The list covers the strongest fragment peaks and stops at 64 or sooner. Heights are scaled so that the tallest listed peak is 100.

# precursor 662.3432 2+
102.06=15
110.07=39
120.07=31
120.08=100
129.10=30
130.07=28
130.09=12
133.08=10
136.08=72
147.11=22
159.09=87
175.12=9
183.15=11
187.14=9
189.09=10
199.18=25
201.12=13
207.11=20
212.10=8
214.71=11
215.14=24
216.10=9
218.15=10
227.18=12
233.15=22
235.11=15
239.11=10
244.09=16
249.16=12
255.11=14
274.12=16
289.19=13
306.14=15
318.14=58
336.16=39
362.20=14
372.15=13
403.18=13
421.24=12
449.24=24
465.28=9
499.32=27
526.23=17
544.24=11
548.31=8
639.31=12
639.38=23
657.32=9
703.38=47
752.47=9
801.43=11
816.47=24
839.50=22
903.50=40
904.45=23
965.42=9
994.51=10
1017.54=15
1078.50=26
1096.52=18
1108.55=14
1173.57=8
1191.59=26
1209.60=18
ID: FSWSLGM[+15.9949]PIAAK (confidence 0.99)
Modified residues: oxidation on M7
Molecular formula: C62H94N14O16S
Precursor mass error: +1.9 ppm
Explained intensity: 39%
Observed mass: 1322.672 Da
Residues whose order the peaks leave open: F1-S2, G6-M7, P8-I9
Fragment annotation: 120.08 is imm F, 129.10 is y1-H2O, 130.09 is y1-NH3, 147.11 is y1, 159.09 is imm W, 201.12 is y2-NH3, 207.11 is a2, 218.15 is y2, 235.11 is b2, 289.19 is y3, 403.18 is b3-H2O, 499.32 is y5, 639.38 is y7-CH4SO, 703.38 is y7, 752.47 is y8-CH4SO, 816.47 is y8, 839.50 is y9-CH4SO, 903.50 is y9

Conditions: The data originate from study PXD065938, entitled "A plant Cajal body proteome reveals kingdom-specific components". The sample is from Nicotiana benthamiana. Sample details: material: leaf; extract: streptavidin-enriched biotinylated proteins; treatment: biotin labelling; method: Q Exactive HF, top7; pooled peak list. The protease here was trypsin. The peak lists were processed by MaxQuant, which moves fragments of known charge to their 1+ m/z.